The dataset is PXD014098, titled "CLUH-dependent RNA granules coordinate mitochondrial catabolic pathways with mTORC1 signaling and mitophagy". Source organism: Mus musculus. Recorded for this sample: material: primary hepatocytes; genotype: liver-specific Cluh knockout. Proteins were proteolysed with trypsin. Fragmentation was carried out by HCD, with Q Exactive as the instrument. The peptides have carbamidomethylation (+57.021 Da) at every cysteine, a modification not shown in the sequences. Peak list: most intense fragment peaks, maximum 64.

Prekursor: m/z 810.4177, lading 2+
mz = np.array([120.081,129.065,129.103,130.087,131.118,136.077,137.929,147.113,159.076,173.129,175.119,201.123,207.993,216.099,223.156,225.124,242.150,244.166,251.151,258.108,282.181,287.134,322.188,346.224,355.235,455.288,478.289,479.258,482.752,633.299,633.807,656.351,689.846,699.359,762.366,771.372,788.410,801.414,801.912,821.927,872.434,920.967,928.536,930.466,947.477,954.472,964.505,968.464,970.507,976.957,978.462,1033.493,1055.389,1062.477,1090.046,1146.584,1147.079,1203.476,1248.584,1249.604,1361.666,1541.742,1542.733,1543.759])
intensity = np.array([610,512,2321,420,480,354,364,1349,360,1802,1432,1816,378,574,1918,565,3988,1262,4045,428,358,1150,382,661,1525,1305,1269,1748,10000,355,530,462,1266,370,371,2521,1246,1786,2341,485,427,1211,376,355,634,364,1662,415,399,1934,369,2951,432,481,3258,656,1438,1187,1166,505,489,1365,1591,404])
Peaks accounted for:
- 175.12: y1
- 322.19: y2
- 478.29: y3
- 964.51: y8
- 482.75: y8(2+)
- 633.30: y10(2+)
- 689.85: y11(2+)
- 242.15: b2
- 355.24: b3
- 947.48: y8-17
- 1248.58: y10-17
- 1361.67: y11-17
- 225.12: b2-17
- 801.41: precursor-18(2+)
- 801.91: precursor-17(2+)
- 120.08: Imm-F
- 633.81: y10(2+)+i
Match: LQIWDTAGQERFR (confidence 75%); LQLWDTAGQERFR (confidence 20%)
These differ only by I and L, which have the same mass.